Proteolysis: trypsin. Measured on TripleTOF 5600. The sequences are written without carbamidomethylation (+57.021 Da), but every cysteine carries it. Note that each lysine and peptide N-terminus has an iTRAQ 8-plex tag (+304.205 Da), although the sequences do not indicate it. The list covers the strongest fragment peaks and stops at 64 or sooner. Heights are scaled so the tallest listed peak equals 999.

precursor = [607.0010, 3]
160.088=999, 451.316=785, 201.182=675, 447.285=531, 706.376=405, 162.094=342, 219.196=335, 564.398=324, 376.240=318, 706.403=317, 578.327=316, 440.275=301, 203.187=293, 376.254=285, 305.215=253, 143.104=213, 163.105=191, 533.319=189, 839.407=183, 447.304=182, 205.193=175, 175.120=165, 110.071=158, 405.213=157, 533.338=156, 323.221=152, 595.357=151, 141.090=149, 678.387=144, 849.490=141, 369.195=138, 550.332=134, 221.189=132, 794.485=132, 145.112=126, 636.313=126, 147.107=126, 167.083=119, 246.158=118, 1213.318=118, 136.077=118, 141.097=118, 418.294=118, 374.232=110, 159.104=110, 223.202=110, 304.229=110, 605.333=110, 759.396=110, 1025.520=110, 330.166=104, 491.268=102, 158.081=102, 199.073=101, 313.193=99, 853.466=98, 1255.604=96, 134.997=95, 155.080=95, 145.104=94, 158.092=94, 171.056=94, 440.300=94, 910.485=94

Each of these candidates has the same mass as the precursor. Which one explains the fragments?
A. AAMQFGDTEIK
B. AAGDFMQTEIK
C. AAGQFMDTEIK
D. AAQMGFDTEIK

Answer: A (AAMQFGDTEIK). How many b and y ions match? 11 for A, 7 for B, 8 for C and 9 for D.

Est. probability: 99%
Fragment matches:
whole tag 305.215
b1 376.254
b2 447.285
y1 451.316
a3 550.332
y2 564.398
b3 578.327
a4 678.387
b4 706.376
y4 794.485
b5 853.466
b6 910.485
b7 1025.520
b9 1255.604